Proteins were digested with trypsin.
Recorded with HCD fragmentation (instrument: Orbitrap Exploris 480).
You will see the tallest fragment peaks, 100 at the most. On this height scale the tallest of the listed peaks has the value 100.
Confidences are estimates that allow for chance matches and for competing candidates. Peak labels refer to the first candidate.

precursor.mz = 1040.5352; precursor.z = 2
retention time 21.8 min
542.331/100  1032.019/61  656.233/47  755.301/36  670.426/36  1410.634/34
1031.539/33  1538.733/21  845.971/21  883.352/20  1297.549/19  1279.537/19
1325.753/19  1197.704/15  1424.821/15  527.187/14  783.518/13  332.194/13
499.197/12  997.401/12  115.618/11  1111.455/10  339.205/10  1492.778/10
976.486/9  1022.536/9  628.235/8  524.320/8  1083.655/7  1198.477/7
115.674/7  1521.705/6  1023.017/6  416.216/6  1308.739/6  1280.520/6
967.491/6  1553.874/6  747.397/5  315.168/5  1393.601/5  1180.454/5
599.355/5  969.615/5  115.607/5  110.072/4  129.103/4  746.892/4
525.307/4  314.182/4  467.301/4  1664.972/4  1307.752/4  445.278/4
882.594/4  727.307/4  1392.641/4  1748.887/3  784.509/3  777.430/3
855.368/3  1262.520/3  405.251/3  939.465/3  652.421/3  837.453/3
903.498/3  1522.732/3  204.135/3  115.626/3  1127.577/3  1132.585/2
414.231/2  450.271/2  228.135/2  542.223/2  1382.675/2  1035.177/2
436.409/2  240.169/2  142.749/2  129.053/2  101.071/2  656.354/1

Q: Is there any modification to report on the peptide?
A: Yes, this peptide has cyclisation to pyroglutamate on the N-terminus.

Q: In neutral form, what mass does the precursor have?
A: 2079.056 Da, where the mass equals 2 times (m/z − 1.00728).

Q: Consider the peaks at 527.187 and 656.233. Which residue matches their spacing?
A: That is a gap of 129.046, so it matches glutamate (E) (residue mass 129.043).

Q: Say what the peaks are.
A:
| m/z | ion |
|---|---|
| 204.135 | y2 |
| 332.194 | y3 |
| 445.278 | y4 |
| 542.331 | y5 |
| 670.426 | y6 |
| 783.518 | y7 |
| 882.594 | y8 |
| 969.615 | y9 |
| 1083.655 | y10 |
| 1197.704 | y11 |
| 599.355 | y11(2+) |
| 1325.753 | y12 |
| 1424.821 | y13 |
| 1553.874 | y14 |
| 777.430 | y14(2+) |
| 845.971 | y15(2+) |
| 527.187 | b4 |
| 656.233 | b5 |
| 755.301 | b6 |
| 883.352 | b7 |
| 997.401 | b8 |
| 1111.455 | b9 |
| 1198.477 | b10 |
| 1297.549 | b11 |
| 1410.634 | b12 |
| 1538.733 | b13 |
| 1748.887 | b15 |
| 967.491 | b17(2+) |
| 129.103 | y1-18 |
| 314.182 | y3-18 |
| 315.168 | y3-17 |
| 525.307 | y5-17 |
| 1307.752 | y12-18 |
| 1308.739 | y12-17 |
| 837.453 | y15-17(2+) |
| 976.486 | y17-17(2+) |
| 1180.454 | b10-18 |
| 1279.537 | b11-18 |
| 1280.520 | b11-17 |
| 1392.641 | b12-18 |
| 1393.601 | b12-17 |
| 1521.705 | b13-17 |
| 499.197 | a4 |
| 628.235 | a5 |
| 727.307 | a6 |
| 855.368 | a7 |
| 1031.539 | precursor-18(2+) |
| 1032.019 | precursor-17(2+) |
| 228.135 | int. VQ |
| 339.205 | int. PLQ |
| 467.301 | int. KPLQ |
| 101.071 | immonium Q |
| 110.072 | immonium H |

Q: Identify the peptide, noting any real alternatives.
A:
- (-17.03)-QYDHEVQNNSVIKPLQGK [firm]

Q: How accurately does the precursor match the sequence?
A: Compared with the calculated m/z (1040.5265), the error amounts to +8.3 ppm.

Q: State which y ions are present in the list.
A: y2, y3, y4, y5, y6, y7, y8, y9, y10, y11, y12, y13, y14 and y15.

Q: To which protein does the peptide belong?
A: Phosphoribosylformylglycinamidine synthase subunit PurL (purL, Q6M0T9, Methanococcus maripaludis), residues 657 to 674.